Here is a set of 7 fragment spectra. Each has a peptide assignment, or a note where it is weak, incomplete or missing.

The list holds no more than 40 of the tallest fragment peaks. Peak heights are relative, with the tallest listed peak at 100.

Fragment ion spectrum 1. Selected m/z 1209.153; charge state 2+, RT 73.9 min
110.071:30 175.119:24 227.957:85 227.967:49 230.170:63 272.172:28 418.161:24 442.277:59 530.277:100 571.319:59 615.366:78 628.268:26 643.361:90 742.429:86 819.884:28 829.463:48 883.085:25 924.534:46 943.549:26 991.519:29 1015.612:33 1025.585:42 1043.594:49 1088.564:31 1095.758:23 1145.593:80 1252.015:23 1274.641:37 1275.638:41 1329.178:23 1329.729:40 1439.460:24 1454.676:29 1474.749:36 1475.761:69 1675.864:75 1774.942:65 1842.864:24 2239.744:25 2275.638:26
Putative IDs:
1) [TMT6plex]-GENIVSLTVEGPPPPEEGLPR with an M+1 precursor, probability 99%
Theoretical neutral mass: 2415.2848 Da
Intensity explained: 61%
Bond coverage: 14 of 20
Organism: Drosophila melanogaster
Peak annotations: y1 +R at 175.119, y2 +P at 272.172, y4 +GL at 442.277, y5 +E at 571.319, y9 at 991.519, y10 +P at 1088.564, y11 +G at 1145.593, y12 +E at 1274.641, y14 +TV at 1474.749, b3 +[TMT6plex]-GEN at 530.277, b4 +I at 643.361, b5 +V at 742.429, b6 +S at 829.463, b8 +LT at 1043.594, b7-H2O at 924.534, b8-H2O at 1025.585, a4 at 615.366, tag ion at 230.170, y12 isotope at 1275.638, y14 isotope at 1475.761

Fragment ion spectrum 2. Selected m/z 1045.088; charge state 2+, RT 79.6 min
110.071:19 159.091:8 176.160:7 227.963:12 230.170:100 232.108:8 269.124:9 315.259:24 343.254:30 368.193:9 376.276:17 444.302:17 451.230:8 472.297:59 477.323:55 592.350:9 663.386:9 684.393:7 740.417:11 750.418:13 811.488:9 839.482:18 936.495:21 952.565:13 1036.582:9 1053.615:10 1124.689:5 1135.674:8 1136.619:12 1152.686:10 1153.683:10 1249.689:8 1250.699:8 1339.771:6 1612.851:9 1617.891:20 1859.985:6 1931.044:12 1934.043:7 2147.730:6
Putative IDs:
1) [TMT6plex]-IEPNGVITVWSADTK[TMT6plex] with an M+1 precursor, probability 99%
Theoretical neutral mass: 2087.1669 Da
Intensity explained: 79%
Bond coverage: 12 of 14
Organism: Drosophila melanogaster
Peak annotations: y1 +K[TMT6plex] at 376.276, y2 +T at 477.323, y3 +D at 592.350, y4 +A at 663.386, y5 +S at 750.418, y6 +W at 936.495, y8 +TV at 1136.619, y9 +I at 1249.689, b1 +[TMT6plex]-I at 343.254, b2 +E at 472.297, b5 +PNG at 740.417, b6 +V at 839.482, b7 +I at 952.565, b8 +T at 1053.615, b9 +V at 1152.686, b8-NH3 at 1036.582, a1 at 315.259, a2 at 444.302, a6 at 811.488, a9 at 1124.689, internal-PNG at 269.124, internal-PNGV at 368.193, imm. W at 159.091, tag ion at 230.170, b9 isotope at 1153.683, y9 isotope at 1250.699

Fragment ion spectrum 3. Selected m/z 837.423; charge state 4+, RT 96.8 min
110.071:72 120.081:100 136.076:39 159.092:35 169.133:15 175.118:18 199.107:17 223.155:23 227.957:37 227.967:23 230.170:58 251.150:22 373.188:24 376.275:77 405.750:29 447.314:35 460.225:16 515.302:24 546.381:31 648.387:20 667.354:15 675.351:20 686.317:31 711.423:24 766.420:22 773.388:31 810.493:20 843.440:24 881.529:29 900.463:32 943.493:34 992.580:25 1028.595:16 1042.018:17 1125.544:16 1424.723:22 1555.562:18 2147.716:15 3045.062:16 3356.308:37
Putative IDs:
1) [TMT6plex]-TQDTPAGLQFEN[Deamidated]NAPFQYFQC[Carbamidomethyl]LVAK[TMT6plex], probability 30%
2) [TMT6plex]-TQDTPAGLQFENN[Deamidated]APFQYFQC[Carbamidomethyl]LVAK[TMT6plex], probability 30%
3) [TMT6plex]-TQDTPAGLQ[Deamidated]FENNAPFQYFQC[Carbamidomethyl]LVAK[TMT6plex], probability 10%
4) [TMT6plex]-TQDTPAGLQFENNAPFQ[Deamidated]YFQC[Carbamidomethyl]LVAK[TMT6plex], probability 10%
Peak annotations (best match): y1 +K[TMT6plex] at 376.275, y2 +A at 447.314, y3 +V at 546.381, b4 at 675.351, b6 +PA at 843.440, b7 +G at 900.463, internal-PFQ at 373.188, imm. F at 120.081, imm. Y at 136.076, tag ion at 230.170

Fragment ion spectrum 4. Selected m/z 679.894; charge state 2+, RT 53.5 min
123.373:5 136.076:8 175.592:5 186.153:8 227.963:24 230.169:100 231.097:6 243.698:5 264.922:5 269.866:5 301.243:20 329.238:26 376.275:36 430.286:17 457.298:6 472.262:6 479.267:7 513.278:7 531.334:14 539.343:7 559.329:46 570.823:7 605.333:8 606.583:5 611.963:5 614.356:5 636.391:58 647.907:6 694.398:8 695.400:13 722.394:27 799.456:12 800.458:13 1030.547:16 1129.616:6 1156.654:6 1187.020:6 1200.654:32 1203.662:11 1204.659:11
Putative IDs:
1) [TMT6plex]-VTEYPYK[TMT6plex] with an M+1 precursor, probability 99%
Theoretical neutral mass: 1356.7695 Da
Intensity explained: 67%
Bond coverage: 6 of 6
Peak annotations: y1 +K[TMT6plex] at 376.275, y2 +Y at 539.343, y3 +P at 636.391, y4 +Y at 799.456, b1 +[TMT6plex]-V at 329.238, b2 +T at 430.286, b3 +E at 559.329, b4 +Y at 722.394, a1 at 301.243, a3 at 531.334, a4 at 694.398, internal-TE at 231.097, imm. Y at 136.076, tag ion at 230.169, a4 isotope at 695.400, y4 isotope at 800.458

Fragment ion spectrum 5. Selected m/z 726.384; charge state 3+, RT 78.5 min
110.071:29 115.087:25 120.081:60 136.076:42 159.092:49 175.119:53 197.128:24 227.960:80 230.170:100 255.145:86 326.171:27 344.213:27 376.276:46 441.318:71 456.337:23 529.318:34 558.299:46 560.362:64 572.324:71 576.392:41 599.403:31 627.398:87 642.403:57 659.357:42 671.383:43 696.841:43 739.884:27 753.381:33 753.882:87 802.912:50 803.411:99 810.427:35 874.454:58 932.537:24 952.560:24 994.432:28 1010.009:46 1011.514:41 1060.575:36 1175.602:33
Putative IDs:
1) [TMT6plex]-NLDSWRDEFLIQASPR with an M+1 precursor, probability 99%
Theoretical neutral mass: 2175.1276 Da
Intensity explained: 50%
Bond coverage: 9 of 15
Organism: Drosophila melanogaster
Peak annotations: y1 +R at 175.119, y5 at 558.299, y6 +I at 671.383, y9 +EFL at 1060.575, y10 +D at 1175.602, y13(2+) +SWR at 802.912, b1 +[TMT6plex]-N at 344.213, b3 +LD at 572.324, b4 +S at 659.357, b9(2+) at 696.841, b10(2+) +L at 753.381, y2-NH3 at 255.145, imm. F at 120.081, imm. W at 159.092, tag ion at 230.170, b10(2+) isotope at 753.882, y13(2+) isotope at 803.411

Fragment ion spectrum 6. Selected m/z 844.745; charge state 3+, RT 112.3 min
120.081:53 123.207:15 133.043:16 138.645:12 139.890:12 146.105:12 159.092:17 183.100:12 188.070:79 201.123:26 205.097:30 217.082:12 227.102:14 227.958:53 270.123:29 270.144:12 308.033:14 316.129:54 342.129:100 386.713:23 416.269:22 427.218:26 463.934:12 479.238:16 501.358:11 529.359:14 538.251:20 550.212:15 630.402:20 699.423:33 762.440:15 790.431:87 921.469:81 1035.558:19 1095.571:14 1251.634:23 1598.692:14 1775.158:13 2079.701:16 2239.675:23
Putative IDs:
1) [TMT6plex]-VSLTC[Carbamidomethyl]MITDFFPEDITVEW, probability 90%
Theoretical neutral mass: 2531.2167 Da
Intensity explained: 48%
Bond coverage: 6 of 18
Cleavage: one end was not made by the enzyme
Peak annotations: y1 +W at 205.097, b2 +[TMT6plex]-VS at 416.269, b3 +L at 529.359, b4 +T at 630.402, b5 +C[Carbamidomethyl] at 790.431, b6 +M at 921.469, y2-H2O at 316.129, a3 at 501.358, a5 at 762.440, internal-PED at 342.129, imm. F at 120.081, imm. C(cam) at 133.043, imm. W at 159.092

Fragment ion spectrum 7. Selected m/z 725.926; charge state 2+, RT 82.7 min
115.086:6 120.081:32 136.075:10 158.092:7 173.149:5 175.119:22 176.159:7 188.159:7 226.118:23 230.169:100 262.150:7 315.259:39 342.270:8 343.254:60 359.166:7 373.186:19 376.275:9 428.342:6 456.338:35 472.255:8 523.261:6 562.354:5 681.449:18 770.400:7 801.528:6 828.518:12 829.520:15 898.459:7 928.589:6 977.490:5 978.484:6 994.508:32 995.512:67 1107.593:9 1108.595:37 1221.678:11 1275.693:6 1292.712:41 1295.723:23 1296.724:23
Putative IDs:
1) [TMT6plex]-ILPQFVFNSR with an M+1 precursor, probability 99%
Theoretical neutral mass: 1448.8343 Da
Intensity explained: 72%
Bond coverage: 7 of 9
Peak annotations: y1 +R at 175.119, y2 +S at 262.150, y4 +FN at 523.261, y8 at 994.508, y9 +L at 1107.593, b1 +[TMT6plex]-I at 343.254, b2 +L at 456.338, b4 +PQ at 681.449, b5 +F at 828.518, y1-NH3 at 158.092, y3-NH3 at 359.166, y8-NH3 at 977.490, a1 at 315.259, a2 at 428.342, internal-PQF at 373.186, internal-PQFV at 472.255, imm. F at 120.081, tag ion at 230.169, b5 isotope at 829.520, y8 isotope at 995.512, y9 isotope at 1108.595

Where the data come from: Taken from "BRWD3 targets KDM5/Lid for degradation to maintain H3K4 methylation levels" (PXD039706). Sample source (organism): Drosophila melanogaster. Conditions of this sample: material: embryos; time: 18-24 h after egg laying; extract: anti-HA immunoprecipitation; mixed conditions: BRWD3-HA IP and Oregon-R control IP, 3 replicates each. Digestion: trypsin. The spectra come from Orbitrap Fusion, and fragmentation was by HCD.